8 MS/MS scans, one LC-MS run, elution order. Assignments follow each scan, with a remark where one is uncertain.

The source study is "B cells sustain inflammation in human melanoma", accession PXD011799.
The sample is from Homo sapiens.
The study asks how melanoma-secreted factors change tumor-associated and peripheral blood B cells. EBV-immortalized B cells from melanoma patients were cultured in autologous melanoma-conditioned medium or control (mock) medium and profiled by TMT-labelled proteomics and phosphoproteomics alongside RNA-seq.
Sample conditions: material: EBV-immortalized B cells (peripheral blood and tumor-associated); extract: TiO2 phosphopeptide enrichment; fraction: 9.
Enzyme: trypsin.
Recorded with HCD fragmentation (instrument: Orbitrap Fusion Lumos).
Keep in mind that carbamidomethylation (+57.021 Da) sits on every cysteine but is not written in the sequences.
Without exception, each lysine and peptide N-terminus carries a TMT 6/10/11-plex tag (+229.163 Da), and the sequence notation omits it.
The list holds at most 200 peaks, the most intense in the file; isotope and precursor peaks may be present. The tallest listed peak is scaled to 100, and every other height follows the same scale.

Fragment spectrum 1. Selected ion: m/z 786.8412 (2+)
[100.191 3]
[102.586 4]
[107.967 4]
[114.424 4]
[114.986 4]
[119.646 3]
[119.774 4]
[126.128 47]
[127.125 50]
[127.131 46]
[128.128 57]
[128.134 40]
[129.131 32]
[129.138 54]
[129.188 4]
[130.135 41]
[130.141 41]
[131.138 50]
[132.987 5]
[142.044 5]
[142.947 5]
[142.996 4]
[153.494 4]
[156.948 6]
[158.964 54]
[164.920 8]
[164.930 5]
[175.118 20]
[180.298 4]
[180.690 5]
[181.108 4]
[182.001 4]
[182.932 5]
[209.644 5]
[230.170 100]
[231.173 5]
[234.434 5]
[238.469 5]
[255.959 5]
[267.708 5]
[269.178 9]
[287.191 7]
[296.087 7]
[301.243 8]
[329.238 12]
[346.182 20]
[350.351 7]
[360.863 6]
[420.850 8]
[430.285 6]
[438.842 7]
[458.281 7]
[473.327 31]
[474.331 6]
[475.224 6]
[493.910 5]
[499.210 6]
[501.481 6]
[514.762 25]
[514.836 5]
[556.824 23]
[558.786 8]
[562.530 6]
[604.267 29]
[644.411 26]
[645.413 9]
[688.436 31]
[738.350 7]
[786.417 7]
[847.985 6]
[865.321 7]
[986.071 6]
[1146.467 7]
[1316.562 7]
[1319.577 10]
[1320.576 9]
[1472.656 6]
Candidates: {"VETQS(ph)DEENGR": "uncertain, 55%", "VET(ph)QSDEENGR": "uncertain, 40%"}
Same sequence; the site is what is uncertain.
Protein match: DNA-binding protein Ikaros (IKZF1, Q13422)
Explained peaks (best match):
126.128  reporter ion
127.125  reporter ion
127.131  reporter ion
128.128  reporter ion
128.134  reporter ion
129.131  reporter ion
129.138  reporter ion
130.135  reporter ion
130.141  reporter ion
131.138  reporter ion
175.118  y1
230.170  whole tag
231.173  whole tag iso1
301.243  a1
329.238  b1
346.182  y3
430.285  a2
458.281  b2
475.224  y4
604.267  y5
1146.467  y10-H3PO4

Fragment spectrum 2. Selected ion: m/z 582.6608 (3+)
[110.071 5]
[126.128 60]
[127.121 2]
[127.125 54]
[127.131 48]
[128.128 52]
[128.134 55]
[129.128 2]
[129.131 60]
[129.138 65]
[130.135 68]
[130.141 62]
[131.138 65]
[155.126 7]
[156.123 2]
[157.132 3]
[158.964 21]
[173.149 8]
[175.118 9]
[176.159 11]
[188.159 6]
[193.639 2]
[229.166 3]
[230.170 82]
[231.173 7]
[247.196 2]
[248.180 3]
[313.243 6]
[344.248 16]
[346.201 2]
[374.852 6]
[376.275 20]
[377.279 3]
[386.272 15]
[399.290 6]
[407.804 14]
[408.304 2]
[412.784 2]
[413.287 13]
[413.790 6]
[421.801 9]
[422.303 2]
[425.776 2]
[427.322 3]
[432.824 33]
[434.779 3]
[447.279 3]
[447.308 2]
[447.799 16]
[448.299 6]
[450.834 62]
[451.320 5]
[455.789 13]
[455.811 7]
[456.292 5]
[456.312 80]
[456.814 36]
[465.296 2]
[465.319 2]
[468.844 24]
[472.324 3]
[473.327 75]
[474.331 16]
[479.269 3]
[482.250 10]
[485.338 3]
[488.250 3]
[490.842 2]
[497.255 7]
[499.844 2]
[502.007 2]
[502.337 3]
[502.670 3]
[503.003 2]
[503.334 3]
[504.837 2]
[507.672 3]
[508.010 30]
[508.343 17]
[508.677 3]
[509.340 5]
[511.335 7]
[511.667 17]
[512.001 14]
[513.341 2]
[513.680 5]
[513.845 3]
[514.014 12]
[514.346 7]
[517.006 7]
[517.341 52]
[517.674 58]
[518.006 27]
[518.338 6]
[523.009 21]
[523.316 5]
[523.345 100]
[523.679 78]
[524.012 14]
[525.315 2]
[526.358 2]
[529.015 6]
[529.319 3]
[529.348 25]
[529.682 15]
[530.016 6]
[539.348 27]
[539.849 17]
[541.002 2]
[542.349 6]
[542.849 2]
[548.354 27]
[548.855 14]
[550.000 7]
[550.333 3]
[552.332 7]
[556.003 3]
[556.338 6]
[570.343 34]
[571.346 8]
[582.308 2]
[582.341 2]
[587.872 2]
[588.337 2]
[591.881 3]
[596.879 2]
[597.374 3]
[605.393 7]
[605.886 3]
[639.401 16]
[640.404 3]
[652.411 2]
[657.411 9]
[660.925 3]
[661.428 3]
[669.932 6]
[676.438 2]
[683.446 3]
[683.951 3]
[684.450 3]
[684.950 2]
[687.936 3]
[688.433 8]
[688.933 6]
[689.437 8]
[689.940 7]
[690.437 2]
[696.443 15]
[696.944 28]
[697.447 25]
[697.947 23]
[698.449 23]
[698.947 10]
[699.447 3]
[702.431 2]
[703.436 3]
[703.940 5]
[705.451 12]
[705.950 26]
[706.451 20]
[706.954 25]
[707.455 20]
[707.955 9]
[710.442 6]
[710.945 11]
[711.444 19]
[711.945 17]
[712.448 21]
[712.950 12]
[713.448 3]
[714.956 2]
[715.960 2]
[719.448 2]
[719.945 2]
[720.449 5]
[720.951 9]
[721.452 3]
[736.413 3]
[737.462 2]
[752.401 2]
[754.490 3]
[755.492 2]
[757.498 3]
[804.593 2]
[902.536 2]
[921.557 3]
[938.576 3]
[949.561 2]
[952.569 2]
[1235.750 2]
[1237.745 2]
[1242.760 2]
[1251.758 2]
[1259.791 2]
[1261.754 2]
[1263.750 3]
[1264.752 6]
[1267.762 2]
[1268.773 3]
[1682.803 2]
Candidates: {"RVKS(ph)PS(ph)PK": "secure, 99%"}
Explained intensity: 39%
Protein match: U2 snRNP-associated SURP motif-containing protein (U2SURP, O15042)
Explained peaks:
126.128  reporter ion
127.121  reporter ion
127.125  reporter ion
127.131  reporter ion
128.128  reporter ion
128.134  reporter ion
129.128  reporter ion
129.131  reporter ion
129.138  reporter ion
130.135  reporter ion
130.141  reporter ion
131.138  reporter ion
193.639  b1++
230.170  whole tag
231.173  whole tag iso1
376.275  y1
377.279  y1 iso1
386.272  b1
413.287  b3-NH3++
413.790  b3-NH3++ iso1
421.801  b3++
422.303  b3++ iso1
456.312  b4-H3PO4++
456.814  b4-H3PO4++ iso1
473.327  y2
474.331  y2 iso1
485.338  b2
504.837  b5-H3PO4++
542.349  y3-H3PO4
550.000  prec-H3PO4+++
550.333  prec-H3PO4+++ iso1
588.337  b6-H3PO4++
639.401  y4-H3PO4
640.404  y4-H3PO4 iso1

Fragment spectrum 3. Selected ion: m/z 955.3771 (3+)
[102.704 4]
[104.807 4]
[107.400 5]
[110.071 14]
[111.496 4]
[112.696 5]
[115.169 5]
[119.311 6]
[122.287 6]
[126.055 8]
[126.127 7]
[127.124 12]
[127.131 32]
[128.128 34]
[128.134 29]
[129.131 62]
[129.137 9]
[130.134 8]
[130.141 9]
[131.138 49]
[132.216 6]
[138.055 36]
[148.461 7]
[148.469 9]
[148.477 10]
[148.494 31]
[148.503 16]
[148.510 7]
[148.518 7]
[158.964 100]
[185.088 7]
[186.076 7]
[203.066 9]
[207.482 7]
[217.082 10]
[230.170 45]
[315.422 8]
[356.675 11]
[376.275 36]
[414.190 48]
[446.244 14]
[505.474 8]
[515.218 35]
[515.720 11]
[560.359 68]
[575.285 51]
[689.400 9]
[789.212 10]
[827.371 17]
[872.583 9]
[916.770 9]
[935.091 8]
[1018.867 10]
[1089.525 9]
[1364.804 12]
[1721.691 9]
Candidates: {"ESEHDSDESSDDDSDS(ph)EEPSK": "uncertain, 45%", "ESEHDSDESSDDDS(ph)DSEEPSK": "outside chance, 30%", "ESEHDSDES(ph)SDDDSDSEEPSK": "outside chance, 10%", "ESEHDSDESS(ph)DDDSDSEEPSK": "outside chance, 5%"}
Same sequence; the site is what is uncertain.
Protein match: Receptor-type tyrosine-protein phosphatase C (PTPRC, P08575)
Explained peaks (best match):
110.071  Imm-H
126.127  reporter ion
127.124  reporter ion
127.131  reporter ion
128.128  reporter ion
128.134  reporter ion
129.131  reporter ion
129.137  reporter ion
130.134  reporter ion
130.141  reporter ion
131.138  reporter ion
203.066  int DS
217.082  int SE
230.170  whole tag
356.675  b4++
376.275  y1
414.190  b5++
446.244  b2
515.218  b7++
515.720  b7++ iso1
560.359  y3
575.285  b3
689.400  y4
827.371  b5
1089.525  y8-H3PO4

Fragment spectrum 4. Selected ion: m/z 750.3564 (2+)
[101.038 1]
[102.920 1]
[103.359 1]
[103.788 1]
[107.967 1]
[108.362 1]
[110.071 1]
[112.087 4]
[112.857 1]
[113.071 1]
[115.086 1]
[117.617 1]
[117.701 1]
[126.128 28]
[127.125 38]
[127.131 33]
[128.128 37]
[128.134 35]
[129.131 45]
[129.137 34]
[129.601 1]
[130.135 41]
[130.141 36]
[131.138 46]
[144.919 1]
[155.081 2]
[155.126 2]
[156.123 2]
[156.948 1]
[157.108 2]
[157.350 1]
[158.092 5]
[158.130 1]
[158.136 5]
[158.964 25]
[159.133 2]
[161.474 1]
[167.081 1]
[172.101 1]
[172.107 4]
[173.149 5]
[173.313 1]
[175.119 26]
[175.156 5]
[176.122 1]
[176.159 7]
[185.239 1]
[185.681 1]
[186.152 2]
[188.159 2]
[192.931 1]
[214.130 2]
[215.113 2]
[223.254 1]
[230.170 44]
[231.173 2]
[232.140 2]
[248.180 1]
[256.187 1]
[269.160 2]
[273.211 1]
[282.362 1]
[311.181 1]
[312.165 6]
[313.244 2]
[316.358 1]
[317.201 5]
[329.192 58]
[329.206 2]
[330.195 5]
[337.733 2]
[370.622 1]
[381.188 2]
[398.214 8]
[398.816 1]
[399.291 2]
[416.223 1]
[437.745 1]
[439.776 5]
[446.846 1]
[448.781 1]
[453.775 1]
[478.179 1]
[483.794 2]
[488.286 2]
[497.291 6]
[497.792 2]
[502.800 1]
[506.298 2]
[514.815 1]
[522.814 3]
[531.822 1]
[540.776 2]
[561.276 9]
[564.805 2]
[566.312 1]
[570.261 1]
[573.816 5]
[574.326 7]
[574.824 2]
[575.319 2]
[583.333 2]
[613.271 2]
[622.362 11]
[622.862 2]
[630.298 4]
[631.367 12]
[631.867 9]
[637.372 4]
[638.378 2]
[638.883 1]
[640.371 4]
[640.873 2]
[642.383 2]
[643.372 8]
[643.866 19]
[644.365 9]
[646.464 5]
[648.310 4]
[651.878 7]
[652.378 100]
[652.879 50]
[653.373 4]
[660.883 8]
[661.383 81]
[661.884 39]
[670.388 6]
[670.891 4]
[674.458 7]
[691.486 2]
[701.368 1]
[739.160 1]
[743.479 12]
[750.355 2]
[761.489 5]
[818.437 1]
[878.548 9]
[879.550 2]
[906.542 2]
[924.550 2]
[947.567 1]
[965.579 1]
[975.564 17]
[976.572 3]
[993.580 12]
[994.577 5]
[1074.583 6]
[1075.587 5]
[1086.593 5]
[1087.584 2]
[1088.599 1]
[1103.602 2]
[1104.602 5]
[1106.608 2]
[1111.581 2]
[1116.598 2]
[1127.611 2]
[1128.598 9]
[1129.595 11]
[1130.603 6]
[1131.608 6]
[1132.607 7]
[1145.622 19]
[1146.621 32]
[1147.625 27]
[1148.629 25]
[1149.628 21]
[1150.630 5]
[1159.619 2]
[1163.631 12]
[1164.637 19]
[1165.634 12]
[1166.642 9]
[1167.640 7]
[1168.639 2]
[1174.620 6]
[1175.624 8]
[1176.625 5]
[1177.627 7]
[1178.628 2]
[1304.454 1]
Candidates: {"SKS(ph)YS(ph)PGR": "probable, 95%"}
Explained intensity: 39%
Protein match: Calcium homeostasis endoplasmic reticulum protein (CHERP, Q8IWX8)
Explained peaks:
112.087  Imm-R-NH3
126.128  reporter ion
127.125  reporter ion
127.131  reporter ion
128.128  reporter ion
128.134  reporter ion
129.131  reporter ion
129.137  reporter ion
130.135  reporter ion
130.141  reporter ion
131.138  reporter ion
157.108  y1-H2O
158.092  y1-NH3
175.119  y1
176.122  y1 iso1
214.130  y2-H2O
215.113  y2-NH3
230.170  whole tag
231.173  whole tag iso1
232.140  y2
311.181  y3-H2O
312.165  y3-NH3
317.201  b1
329.192  y3
330.195  y3 iso1
398.214  y4-H3PO4
453.775  b4-H3PO4++
478.179  y4-H2O
561.276  y5-H3PO4
646.464  a2
674.458  b2
701.368  prec-H3PO4++
743.479  b3-H3PO4
750.355  prec++
906.542  b4-H3PO4

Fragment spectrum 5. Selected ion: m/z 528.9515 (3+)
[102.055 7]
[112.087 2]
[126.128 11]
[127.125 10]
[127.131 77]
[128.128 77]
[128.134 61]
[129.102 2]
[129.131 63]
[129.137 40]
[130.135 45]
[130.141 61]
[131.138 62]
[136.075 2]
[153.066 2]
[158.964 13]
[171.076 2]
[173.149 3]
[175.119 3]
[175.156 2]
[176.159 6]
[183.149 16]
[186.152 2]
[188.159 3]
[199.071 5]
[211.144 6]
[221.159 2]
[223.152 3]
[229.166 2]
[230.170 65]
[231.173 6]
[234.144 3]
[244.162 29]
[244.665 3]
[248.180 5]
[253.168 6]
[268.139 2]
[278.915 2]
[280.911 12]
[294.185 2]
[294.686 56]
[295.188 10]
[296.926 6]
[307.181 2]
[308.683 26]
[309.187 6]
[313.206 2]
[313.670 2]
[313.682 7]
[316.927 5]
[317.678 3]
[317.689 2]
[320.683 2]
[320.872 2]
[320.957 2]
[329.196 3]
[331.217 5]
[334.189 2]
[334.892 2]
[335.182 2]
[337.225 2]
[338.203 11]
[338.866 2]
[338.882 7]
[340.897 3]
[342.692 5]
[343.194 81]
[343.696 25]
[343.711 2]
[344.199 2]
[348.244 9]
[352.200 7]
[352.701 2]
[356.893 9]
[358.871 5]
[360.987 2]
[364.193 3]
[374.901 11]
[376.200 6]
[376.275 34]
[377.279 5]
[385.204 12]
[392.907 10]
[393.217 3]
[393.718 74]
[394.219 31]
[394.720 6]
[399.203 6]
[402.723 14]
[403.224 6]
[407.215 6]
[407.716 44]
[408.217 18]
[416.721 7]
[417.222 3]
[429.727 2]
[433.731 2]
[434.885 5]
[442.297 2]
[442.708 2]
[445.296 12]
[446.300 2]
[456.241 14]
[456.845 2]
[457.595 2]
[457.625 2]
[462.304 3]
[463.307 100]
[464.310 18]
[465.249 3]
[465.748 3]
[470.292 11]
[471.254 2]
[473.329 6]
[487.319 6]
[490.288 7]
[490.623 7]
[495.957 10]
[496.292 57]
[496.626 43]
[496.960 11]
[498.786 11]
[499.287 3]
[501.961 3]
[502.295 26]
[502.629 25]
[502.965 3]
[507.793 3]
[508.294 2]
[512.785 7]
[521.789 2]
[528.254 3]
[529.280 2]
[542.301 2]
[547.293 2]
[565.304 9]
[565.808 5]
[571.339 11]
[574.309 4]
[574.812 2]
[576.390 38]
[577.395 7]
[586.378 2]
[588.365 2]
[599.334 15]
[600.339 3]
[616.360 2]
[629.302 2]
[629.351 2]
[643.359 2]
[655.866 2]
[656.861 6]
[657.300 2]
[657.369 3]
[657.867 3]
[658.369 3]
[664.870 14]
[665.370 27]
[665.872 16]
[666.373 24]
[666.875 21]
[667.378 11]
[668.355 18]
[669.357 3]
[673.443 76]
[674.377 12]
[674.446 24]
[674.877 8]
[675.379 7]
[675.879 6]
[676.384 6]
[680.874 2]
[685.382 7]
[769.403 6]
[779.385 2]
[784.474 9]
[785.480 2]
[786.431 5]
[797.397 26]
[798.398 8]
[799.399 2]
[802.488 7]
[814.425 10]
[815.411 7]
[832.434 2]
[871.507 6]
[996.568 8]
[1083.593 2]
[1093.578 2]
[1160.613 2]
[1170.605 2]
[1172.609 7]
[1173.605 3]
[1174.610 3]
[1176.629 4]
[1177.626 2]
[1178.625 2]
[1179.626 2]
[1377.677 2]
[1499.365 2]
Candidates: {"TRES(ph)EPLSK": "secure, 99%"}
Explained intensity: 60%
Protein match: Monocarboxylate transporter 2 (SLC16A7, O60669)
Explained peaks:
102.055  Imm-E
112.087  Imm-R-NH3
126.128  reporter ion
127.125  reporter ion
127.131  reporter ion
128.128  reporter ion
128.134  reporter ion
129.131  reporter ion
129.137  reporter ion
130.135  reporter ion
130.141  reporter ion
131.138  reporter ion
183.149  int PL-CO
211.144  int PL
223.152  y2-H2O++
230.170  whole tag
231.173  whole tag iso1
244.162  b2++
244.665  b2++ iso1
308.683  b3++
309.187  b3++ iso1
331.217  b1
337.225  y4++
343.194  b4-H3PO4++
343.696  b4-H3PO4++ iso1
344.199  b4-H3PO4++ iso2
376.275  y1
377.279  y1 iso1
407.716  b5-H3PO4++
408.217  b5-H3PO4++ iso1
445.296  y2-H2O
446.300  y2-H2O iso1
456.241  b6-H3PO4++
463.307  y2
464.310  y2 iso1
470.292  b2-NH3
487.319  b2
496.292  prec-H3PO4+++
496.626  prec-H3PO4+++ iso1
496.960  prec-H3PO4+++ iso2
512.785  b7-H3PO4++
576.390  y3
577.395  y3 iso1
588.365  a3
599.334  b3-NH3
600.339  b3-NH3 iso1
616.360  b3
673.443  y4
674.446  y4 iso1
685.382  b4-H3PO4
784.474  y5-H2O
785.480  y5-H2O iso1
802.488  y5
814.425  b5-H3PO4
871.507  y6-H3PO4

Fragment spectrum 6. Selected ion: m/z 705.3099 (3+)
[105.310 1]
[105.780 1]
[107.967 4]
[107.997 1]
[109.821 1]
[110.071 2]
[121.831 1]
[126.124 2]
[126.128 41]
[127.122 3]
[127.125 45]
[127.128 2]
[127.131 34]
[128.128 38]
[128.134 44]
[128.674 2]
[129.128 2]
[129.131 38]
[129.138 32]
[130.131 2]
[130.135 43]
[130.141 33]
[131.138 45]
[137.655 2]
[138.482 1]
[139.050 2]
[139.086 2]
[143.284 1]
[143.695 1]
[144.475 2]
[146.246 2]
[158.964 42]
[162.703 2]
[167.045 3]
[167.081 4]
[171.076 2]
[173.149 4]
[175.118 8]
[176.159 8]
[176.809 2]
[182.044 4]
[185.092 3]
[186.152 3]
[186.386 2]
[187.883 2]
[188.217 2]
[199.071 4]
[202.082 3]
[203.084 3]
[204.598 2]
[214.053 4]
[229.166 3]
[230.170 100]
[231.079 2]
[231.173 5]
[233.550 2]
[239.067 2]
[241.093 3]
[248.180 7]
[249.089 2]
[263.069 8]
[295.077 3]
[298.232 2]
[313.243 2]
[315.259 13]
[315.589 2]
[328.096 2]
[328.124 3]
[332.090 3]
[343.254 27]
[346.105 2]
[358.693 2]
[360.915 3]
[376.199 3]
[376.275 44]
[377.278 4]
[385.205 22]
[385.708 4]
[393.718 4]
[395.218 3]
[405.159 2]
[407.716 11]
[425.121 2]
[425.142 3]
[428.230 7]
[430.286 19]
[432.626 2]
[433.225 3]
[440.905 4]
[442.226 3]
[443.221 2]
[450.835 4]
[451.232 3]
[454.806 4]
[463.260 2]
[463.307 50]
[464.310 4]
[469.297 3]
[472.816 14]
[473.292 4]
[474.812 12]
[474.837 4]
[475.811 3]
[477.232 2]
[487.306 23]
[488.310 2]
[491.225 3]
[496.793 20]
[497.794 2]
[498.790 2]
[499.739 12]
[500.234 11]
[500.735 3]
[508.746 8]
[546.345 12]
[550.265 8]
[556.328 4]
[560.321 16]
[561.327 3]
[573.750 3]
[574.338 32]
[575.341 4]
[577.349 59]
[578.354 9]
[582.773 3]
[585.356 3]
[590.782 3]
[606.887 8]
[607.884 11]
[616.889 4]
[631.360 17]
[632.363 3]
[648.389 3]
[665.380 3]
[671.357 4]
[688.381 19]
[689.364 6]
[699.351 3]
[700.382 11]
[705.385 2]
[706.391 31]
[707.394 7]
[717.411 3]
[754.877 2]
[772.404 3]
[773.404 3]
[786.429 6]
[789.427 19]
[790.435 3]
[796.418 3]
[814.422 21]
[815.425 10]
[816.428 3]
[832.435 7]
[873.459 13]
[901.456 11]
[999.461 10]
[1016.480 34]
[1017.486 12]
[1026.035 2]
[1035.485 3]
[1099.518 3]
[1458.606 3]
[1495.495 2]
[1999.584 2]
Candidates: {"ISGSGS(ph)NSDM(ox)M(ox)ENSK": "favoured, 65%", "ISGSGSNS(ph)DM(ox)M(ox)ENSK": "outside chance, 35%"}
Same sequence; the site is what is uncertain.
Protein match: Transcriptional regulator ATRX (ATRX, P46100)
Explained peaks (best match):
126.124  reporter ion
126.128  reporter ion
127.122  reporter ion
127.125  reporter ion
127.128  reporter ion
127.131  reporter ion
128.128  reporter ion
128.134  reporter ion
129.128  reporter ion
129.131  reporter ion
129.138  reporter ion
130.131  reporter ion
130.135  reporter ion
130.141  reporter ion
131.138  reporter ion
202.082  int NS
230.170  whole tag
231.173  whole tag iso1
263.069  int DM(ox)
295.077  int M(ox)M(ox)
315.259  a1
343.254  b1
376.275  y1
377.278  y1 iso1
430.286  b2
463.307  y2
464.310  y2 iso1
469.297  b3-H2O
487.306  b3
488.310  b3 iso1
546.345  a4
556.328  b4-H2O
560.321  y3-NH3
561.327  y3-NH3 iso1
574.338  b4
575.341  b4 iso1
577.349  y3
578.354  y3 iso1
631.360  b5
632.363  b5 iso1
688.381  y4-H2O
689.364  y4-NH3
700.382  b6-H3PO4
789.427  y5-CH4SO
790.435  y5-CH4SO iso1
814.422  b7-H3PO4
815.425  b7-H3PO4 iso1
816.428  b7-H3PO4 iso2
901.456  b8-H3PO4
1016.480  b9-H3PO4
1017.486  b9-H3PO4 iso1

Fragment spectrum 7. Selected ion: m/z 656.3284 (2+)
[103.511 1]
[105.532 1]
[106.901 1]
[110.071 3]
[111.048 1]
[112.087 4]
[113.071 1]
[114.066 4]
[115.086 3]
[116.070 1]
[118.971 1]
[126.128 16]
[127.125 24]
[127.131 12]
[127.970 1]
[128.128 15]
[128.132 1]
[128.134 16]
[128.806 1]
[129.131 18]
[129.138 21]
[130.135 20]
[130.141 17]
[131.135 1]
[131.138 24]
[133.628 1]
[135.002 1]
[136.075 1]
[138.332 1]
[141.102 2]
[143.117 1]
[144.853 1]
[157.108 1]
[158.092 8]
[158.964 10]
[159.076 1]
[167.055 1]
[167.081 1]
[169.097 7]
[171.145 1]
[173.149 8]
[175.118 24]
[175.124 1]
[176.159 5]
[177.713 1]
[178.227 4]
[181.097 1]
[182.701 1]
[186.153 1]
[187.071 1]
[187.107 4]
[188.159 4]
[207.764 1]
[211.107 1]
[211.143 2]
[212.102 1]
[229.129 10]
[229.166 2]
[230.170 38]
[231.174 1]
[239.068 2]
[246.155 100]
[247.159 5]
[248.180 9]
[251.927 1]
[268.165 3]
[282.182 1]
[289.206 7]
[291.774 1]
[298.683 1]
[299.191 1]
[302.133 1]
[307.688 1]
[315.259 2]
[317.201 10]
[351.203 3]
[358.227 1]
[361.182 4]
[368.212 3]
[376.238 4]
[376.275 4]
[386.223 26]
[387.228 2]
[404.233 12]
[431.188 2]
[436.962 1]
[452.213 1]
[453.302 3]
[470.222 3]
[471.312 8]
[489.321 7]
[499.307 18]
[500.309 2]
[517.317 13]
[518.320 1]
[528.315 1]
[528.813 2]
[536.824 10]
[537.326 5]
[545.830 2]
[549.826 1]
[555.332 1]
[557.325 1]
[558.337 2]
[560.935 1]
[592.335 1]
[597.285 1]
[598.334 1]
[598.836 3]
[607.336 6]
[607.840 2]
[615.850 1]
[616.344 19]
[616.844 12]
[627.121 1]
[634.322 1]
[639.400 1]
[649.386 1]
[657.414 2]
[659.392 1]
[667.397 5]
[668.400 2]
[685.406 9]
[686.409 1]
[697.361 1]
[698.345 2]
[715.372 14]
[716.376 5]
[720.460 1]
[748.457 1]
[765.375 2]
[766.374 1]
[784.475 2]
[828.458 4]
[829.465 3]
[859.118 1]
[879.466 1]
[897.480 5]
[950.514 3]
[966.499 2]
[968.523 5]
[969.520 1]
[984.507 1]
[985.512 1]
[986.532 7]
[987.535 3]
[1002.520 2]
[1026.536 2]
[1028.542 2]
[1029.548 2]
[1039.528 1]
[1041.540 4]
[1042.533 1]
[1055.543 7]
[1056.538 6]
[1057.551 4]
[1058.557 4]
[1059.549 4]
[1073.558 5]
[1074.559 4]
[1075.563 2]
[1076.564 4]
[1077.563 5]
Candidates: {"SS(ph)LPAVSDAR": "secure, 98%"}
Explained intensity: 63%
Protein match: Actin-binding protein WASF2 (WASF2, Q9Y6W5)
Explained peaks:
112.087  Imm-R-NH3
126.128  reporter ion
127.125  reporter ion
127.131  reporter ion
128.128  reporter ion
128.132  reporter ion
128.134  reporter ion
129.131  reporter ion
129.138  reporter ion
130.135  reporter ion
130.141  reporter ion
131.135  reporter ion
131.138  reporter ion
141.102  int PA-CO
157.108  y1-H2O
158.092  y1-NH3
159.076  int DA-CO
169.097  int PA
175.118  y1
187.071  int DA
187.107  int VS
211.143  int LP
229.129  y2-NH3
230.170  whole tag
231.174  whole tag iso1
246.155  y2
247.159  y2 iso1
268.165  int PAV
282.182  int LPA
289.206  a1
302.133  int VSD
317.201  b1
361.182  y3
386.223  b2-H3PO4
387.228  b2-H3PO4 iso1
431.188  y4-NH3
470.222  int PAVSD
499.307  b3-H3PO4
500.309  b3-H3PO4 iso1
597.285  b3
607.336  prec-H3PO4++
607.840  prec-H3PO4++ iso1
667.397  b5-H3PO4
668.400  b5-H3PO4 iso1
697.361  y7-H2O
698.345  y7-NH3
715.372  y7
716.376  y7 iso1
765.375  b5
766.374  b5 iso1
828.458  y8
829.465  y8 iso1
897.480  y9-H3PO4
968.523  b8-H3PO4
969.520  b8-H3PO4 iso1

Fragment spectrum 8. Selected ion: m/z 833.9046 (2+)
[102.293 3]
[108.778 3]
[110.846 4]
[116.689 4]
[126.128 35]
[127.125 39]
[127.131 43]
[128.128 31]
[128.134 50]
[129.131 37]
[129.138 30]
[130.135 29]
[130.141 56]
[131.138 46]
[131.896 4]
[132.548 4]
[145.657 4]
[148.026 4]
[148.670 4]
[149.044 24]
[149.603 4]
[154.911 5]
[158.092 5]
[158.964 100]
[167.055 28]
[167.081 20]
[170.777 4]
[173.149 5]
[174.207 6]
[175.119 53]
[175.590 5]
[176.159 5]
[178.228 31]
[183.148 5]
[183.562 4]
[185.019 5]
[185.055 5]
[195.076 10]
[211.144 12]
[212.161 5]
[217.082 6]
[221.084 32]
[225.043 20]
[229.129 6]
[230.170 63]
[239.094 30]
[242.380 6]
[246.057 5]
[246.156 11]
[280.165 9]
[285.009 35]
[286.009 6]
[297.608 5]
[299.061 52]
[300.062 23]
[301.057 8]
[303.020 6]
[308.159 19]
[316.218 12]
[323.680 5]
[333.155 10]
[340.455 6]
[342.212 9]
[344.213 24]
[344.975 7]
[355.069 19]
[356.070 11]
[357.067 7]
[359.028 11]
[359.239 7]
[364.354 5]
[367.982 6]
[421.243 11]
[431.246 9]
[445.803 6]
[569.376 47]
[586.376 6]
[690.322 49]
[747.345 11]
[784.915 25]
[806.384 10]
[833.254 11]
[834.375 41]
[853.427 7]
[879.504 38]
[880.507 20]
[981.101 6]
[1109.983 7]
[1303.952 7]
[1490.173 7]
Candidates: {"NSGSDGS(ph)PSPLLAR": "uncertain, 60%", "NSGSDGSPS(ph)PLLAR": "uncertain, 40%"}
Same sequence; the site is what is uncertain.
Protein match: Nck-associated protein 5-like (NCKAP5L, Q9HCH0)
Explained peaks (best match):
126.128  reporter ion
127.125  reporter ion
127.131  reporter ion
128.128  reporter ion
128.134  reporter ion
129.131  reporter ion
129.138  reporter ion
130.135  reporter ion
130.141  reporter ion
131.138  reporter ion
158.092  y1-NH3
175.119  y1
229.129  y2-NH3
230.170  whole tag
246.156  y2
316.218  a1
342.212  y3-NH3
344.213  b1
359.239  y3
431.246  b2
569.376  y5
690.322  b5
747.345  b6
784.915  prec-H3PO4++
879.504  y9-H3PO4
880.507  y9-H3PO4 iso1